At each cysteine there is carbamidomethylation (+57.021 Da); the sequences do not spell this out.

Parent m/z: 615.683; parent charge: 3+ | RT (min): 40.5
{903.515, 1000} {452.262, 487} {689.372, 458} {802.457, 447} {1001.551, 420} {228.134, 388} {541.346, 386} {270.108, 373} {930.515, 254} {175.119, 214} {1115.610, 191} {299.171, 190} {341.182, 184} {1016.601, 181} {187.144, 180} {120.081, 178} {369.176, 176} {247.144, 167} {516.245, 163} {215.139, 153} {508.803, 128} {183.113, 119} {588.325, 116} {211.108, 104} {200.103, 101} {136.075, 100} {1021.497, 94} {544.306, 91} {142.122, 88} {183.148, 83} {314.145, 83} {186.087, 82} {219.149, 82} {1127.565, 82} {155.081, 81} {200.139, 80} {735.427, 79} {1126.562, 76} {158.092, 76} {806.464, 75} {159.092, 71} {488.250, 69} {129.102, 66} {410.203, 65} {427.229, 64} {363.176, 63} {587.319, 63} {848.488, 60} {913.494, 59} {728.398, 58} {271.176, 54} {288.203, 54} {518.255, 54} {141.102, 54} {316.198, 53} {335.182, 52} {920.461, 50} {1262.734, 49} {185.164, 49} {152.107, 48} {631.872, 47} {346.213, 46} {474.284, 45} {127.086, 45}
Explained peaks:
175.119: y1
541.346: y5
271.176: y5(2+)
735.427: y7
806.464: y8
903.515: y9
452.262: y9(2+)
1016.601: y10
508.803: y10(2+)
1262.734: y12
631.872: y12(2+)
544.306: y16(3+)
215.139: b2
158.092: y1-17
187.144: a2
270.108: int. PGD
346.213: int. VFV
363.176: int. PAGH
369.176: int. PGDV
516.245: int. PGDVF
120.081: imm(F)
First choice: LTPGDVFVIPAGHPVAVR
ID confidence: fairly confident, 90%
Molecular formula: C86H137N23O22; Bonds covered: 8 of 17; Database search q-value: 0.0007; Residues the ladder does not order: L1-T2, P3-V6, F7-V8, G12-H13, P14-V17

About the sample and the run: The digesting enzyme was trypsin. The peptide ions were fragmented by HCD; the mass spectrometer was Q Exactive HF.